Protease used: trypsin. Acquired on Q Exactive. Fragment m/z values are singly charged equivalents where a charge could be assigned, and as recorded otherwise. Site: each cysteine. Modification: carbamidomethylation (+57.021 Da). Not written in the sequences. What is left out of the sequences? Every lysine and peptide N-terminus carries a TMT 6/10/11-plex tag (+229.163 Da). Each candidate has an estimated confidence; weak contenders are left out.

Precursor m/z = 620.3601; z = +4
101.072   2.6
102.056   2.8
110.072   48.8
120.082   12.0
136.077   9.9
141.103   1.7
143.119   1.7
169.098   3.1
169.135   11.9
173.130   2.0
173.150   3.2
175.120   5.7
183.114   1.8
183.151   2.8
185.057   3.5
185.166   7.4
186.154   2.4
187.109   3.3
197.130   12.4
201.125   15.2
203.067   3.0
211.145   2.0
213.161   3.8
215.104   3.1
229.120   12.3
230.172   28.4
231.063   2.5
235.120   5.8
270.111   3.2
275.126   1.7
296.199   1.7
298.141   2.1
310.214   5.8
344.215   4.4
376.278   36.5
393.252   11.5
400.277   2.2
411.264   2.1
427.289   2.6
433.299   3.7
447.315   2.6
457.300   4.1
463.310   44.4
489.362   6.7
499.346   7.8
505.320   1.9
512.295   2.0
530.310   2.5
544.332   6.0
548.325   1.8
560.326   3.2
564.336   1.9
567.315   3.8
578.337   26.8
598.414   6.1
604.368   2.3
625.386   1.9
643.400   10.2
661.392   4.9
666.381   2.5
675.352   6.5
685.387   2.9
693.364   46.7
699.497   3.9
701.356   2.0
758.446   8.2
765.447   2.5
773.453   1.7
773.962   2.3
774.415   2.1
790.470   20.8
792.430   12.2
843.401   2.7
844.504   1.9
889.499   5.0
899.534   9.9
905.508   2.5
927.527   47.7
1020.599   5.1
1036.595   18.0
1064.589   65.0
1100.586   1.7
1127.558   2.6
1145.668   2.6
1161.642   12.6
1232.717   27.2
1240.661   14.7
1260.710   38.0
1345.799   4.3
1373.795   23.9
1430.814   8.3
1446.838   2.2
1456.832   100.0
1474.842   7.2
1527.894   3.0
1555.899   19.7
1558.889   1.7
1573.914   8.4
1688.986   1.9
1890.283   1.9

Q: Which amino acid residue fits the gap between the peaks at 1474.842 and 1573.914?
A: The peaks are 99.072 apart, matching valine (V) with residue mass 99.068.

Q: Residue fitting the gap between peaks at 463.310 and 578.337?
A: The gap equals 115.027 and corresponds to aspartate (D), which has a residue mass of 115.027.

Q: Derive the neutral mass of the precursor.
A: Mass (neutral) 2477.411 Da, computed as (m/z − 1.00728) × 4.

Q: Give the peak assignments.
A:
376.278,y1
463.310,y2
578.337,y3
693.364,y4
792.430,y5
344.215,b1
457.300,b2
544.332,b3
643.400,b4
790.470,b5
927.527,b6
1064.589,b7
1161.642,b8
1260.710,b9
1373.795,b10
1474.842,b11
1573.914,b12
560.326,y3-H2O
675.352,y4-H2O
625.386,b4-H2O
1456.832,b11-H2O
1555.899,b12-H2O
899.534,a6
1036.595,a7
1232.717,a9
1345.799,a10
169.098,SV-H2O internal
169.135,PV-CO internal
173.130,LS-CO internal
183.114,LS-H2O internal
185.057,DS-H2O internal
185.166,VL-CO internal
187.109,SV internal
197.130,PV internal
201.125,LS internal
203.067,DS internal
213.161,VL internal
215.104,VD internal
231.063,DD internal
235.120,HP internal
275.126,HH internal
310.214,PVL internal
411.264,PVLT internal
110.072,imm. H
120.082,imm. F
230.172,cleaved tag

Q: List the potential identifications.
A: NLSVFHHPVLTVLVDDSK
How sure: confident

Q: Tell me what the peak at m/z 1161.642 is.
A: It is b8 at m/z 1161.642: the first 8 residues (NLSVFHHP), charge 1+.

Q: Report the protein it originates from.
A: Response regulator containing an atypical phosphorylation pocket (H16_A3132, Q0K714), residues 9 to 26.

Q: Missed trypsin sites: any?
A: Missed cleavages: none.

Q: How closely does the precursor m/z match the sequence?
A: The calculated m/z is 620.3585, so the error is +2.6 ppm.